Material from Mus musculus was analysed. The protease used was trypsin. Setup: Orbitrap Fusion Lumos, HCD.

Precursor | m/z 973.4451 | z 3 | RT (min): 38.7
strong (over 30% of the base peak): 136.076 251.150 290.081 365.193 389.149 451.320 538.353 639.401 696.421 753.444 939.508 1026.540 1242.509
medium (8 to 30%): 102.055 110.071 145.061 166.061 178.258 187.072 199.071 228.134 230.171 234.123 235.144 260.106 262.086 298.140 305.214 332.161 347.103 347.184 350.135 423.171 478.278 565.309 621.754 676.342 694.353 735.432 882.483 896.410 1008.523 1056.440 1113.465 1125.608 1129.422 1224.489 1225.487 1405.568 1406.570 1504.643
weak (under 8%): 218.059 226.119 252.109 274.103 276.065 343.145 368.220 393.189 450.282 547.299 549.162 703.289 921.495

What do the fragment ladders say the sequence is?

From precursor m/z 973.4451 and charge 3+, the neutral mass comes to 2917.313 Da.

y ladder as read from the C-terminus, with water plus a proton (19.018) as the base:
y1 451.320: +432.302 = K(+304.21)
y2 538.353: +87.033 = S
y3 639.401: +101.048 = T
y4 696.421: +57.020 = G
y5 753.444: +57.023 = G
y6 882.483: +129.039 = E
y7 939.508: +57.025 = G
y8 1026.540: +87.032 = S
y9 1125.608: +99.068 = V
From the last y ion up to MH+: 1792.71 = a stretch of undetermined residues

Take a proton (1.007) as the start and read the b series from the N-terminus:
b2 251.150: +250.143 = a gap consistent with H + L/I
b3 365.193: +114.043 = N
b4 478.278: +113.085 = L/I
b5 565.309: +87.031 = S
b6 694.353: +129.044 = E
b8 896.410: +202.057 = a gap consistent with D + S
b9 1056.440: +160.030 = C(+57.02)
b10 1113.465: +57.025 = G
b11 1242.509: +129.044 = E
b12 1405.568: +163.059 = Y
b13 1504.643: +99.075 = V

Across the two ladders, b 1504.643 to the complement of y 1125.608: 289.08 = a gap consistent with C(+57.02) + E

The steps fix (250.143 Da)NLSE(202.057 Da)C(cam)GEYV(289.08 Da)VSGEGGTSK(tmtpro), where a mass stands for residues that they leave open. I and L are not distinguished.

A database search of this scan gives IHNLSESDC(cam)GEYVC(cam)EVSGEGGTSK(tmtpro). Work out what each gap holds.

- IH: calculated 250.143, observed 250.143
- SD: calculated 202.059, observed 202.057
- C(cam)E: calculated 289.073, observed 289.08
Calculated mass 2917.303 Da; observed 2917.313 Da.

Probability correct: 0.99
Peak identities: y_5 = 753.444 | y_2 = 538.353 | immonium Y = 136.076 | int C(cam)E = 290.081 | y_1 = 451.320 | y_8 = 1026.540 | b_11 = 1242.509 | b_2 = 251.150 | b_3 = 365.193 | y_7 = 939.508 | y_4 = 696.421 | int VC(cam)E = 389.149 | y_3 = 639.401 | int GE = 187.072 | b_4 = 478.278 | int C(cam)E-CO = 262.086 | b_12 M+1 = 1406.570 | b_12 = 1405.568 | b_8 = 896.410 | b_6 = 694.353 | b_9 = 1056.440 | int C(cam)GE = 347.103 | y_8-H2O = 1008.523 | b_11(2+) = 621.754 | b_10 = 1113.465 | tag ion = 305.214 | y_6 = 882.483 | b_13 = 1504.643 | immonium E = 102.055 | b_5 = 565.309 | y_5-H2O = 735.432 | int VC(cam) = 260.106 | immonium H = 110.071 | int GEY = 350.135 | b_11-NH3 = 1225.487 | b_6-H2O = 676.342 | y_9 = 1125.608 | int NL = 228.134 | int YVC(cam) = 423.171 | b_3-H2O = 347.184 | b_11-H2O = 1224.489 | int SG = 145.061 | int DC(cam) = 276.065 | b_5-H2O = 547.299 | y_5-H2O(2+) = 368.220 | y_7-H2O = 921.495 | int HN = 252.109 | int SGE = 274.103 | a_4 = 450.282 | b_12(2+) = 703.289 | int C(cam)G = 218.059